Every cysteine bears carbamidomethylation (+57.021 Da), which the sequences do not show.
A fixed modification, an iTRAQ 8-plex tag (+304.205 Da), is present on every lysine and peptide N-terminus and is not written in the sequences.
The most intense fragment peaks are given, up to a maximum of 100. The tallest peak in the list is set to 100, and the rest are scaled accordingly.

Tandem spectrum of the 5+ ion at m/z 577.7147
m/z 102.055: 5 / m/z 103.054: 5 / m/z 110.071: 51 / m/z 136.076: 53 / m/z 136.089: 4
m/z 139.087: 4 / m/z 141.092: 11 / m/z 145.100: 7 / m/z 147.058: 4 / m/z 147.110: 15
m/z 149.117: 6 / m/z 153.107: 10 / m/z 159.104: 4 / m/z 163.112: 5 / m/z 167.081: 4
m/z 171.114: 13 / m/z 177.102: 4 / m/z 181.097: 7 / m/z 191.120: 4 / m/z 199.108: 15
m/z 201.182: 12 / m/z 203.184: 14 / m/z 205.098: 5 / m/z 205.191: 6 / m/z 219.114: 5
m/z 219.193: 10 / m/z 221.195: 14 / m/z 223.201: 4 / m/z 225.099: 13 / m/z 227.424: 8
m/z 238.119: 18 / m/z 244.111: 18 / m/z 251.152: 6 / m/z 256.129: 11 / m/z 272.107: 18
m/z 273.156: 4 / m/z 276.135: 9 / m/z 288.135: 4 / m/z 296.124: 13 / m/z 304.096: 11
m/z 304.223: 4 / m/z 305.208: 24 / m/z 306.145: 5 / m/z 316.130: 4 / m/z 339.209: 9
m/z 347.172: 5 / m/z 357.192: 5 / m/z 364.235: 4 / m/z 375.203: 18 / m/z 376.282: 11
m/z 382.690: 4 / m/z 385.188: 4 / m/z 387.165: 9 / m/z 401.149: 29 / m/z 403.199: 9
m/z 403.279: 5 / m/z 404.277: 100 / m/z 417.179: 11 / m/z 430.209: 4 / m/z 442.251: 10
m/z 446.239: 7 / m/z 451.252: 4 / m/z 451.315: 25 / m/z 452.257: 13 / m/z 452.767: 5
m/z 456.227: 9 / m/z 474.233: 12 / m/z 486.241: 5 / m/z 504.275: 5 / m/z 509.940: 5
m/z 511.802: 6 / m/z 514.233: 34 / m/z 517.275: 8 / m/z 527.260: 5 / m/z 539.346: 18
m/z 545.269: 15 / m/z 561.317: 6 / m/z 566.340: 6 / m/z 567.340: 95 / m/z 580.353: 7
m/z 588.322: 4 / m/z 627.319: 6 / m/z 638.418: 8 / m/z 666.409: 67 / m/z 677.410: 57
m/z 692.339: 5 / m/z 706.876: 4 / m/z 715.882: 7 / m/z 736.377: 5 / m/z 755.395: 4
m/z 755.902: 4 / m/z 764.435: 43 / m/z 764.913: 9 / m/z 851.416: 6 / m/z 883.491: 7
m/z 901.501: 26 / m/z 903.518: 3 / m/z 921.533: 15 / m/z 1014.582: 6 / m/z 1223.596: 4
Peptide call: VYVPTGFAAFPCE[Methyl]LIHSPEK (85%); or none of these (15%)
Modified residues: methylation on E13; Elemental formula: C121[13C]14H206N30[15N]2O35S; Calculated mass: 2883.5454 Da; Mass error: -2.9 ppm; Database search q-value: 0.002; Neutral mass: 2883.537 Da
Fragment assignments: 451.315 is y1; 580.353 is y2; 677.410 is y3; 339.209 is y3++; 764.435 is y4; 901.501 is y5; 451.252 is y5++; 1014.582 is y6; 715.882 is y9++; 509.940 is y10+++; 404.277 is b1; 567.340 is b2; 666.409 is b3; 921.533 is b6; 883.491 is y5-H2O; 442.251 is y5-H2O++; 706.876 is y9-H2O++; 755.395 is y10-H2O++; 755.902 is y10-NH3++; 903.518 is b6-H2O; 376.282 is a1; 539.346 is a2; 638.418 is a3; 171.114 is int PT-CO; 181.097 is int PT-H2O; 199.108 is int PT; 219.114 is int FA; 238.119 is int PTG-H2O; 256.129 is int PTG; 276.135 is int GFA; 288.135 is int TGF-H2O; 304.096 is int CE[Methyl]; 306.145 is int TGF; 347.172 is int GFAA; 364.235 is int LIH; 401.149 is int PCE[Methyl]; 417.179 is int CE[Methyl]L; 474.233 is int PTGFA; 514.233 is int PCE[Methyl]L; 545.269 is int PTGFAA; 102.055 is immonium E; 110.071 is immonium H; 136.076 is immonium Y; 305.208 is tag ion

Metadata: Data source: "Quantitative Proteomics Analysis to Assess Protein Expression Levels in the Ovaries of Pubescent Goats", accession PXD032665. Sample origin: Capra hircus. Sample conditions: strain: Anhui white goat; material: ovary; itraq mix: prepubertal and pubertal ovaries. Enzyme used for proteolysis: trypsin. The spectra were recorded on Q Exactive HF.